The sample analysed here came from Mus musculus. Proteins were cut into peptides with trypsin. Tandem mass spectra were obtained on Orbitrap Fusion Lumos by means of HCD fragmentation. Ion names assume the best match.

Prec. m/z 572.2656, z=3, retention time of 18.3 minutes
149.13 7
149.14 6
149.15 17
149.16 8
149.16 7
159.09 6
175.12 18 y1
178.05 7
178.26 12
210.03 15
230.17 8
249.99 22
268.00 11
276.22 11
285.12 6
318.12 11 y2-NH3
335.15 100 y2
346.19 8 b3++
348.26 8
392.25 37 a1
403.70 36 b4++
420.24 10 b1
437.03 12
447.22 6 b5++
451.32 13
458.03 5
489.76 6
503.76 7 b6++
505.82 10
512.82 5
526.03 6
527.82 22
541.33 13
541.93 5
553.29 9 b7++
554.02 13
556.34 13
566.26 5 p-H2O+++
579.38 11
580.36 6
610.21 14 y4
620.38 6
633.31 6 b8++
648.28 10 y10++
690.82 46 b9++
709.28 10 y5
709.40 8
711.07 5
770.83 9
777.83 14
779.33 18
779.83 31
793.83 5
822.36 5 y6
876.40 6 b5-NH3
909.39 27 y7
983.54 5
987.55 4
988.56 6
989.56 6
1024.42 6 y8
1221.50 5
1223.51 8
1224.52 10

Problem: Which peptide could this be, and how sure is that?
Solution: (tmtpro)-DRDDSLVC(cam)DC(cam)R 99%

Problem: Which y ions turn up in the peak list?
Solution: y1, y2, y4, y5, y6, y7, y8 and y10.

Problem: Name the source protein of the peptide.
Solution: Netrin-1 (Ntn1, O09118), residues 297 to 307.

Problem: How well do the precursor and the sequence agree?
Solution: m/z (calc) = 572.2651; error = +0.9 ppm.

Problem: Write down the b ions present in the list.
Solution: b1, b3, b4, b5, b6, b7, b8 and b9.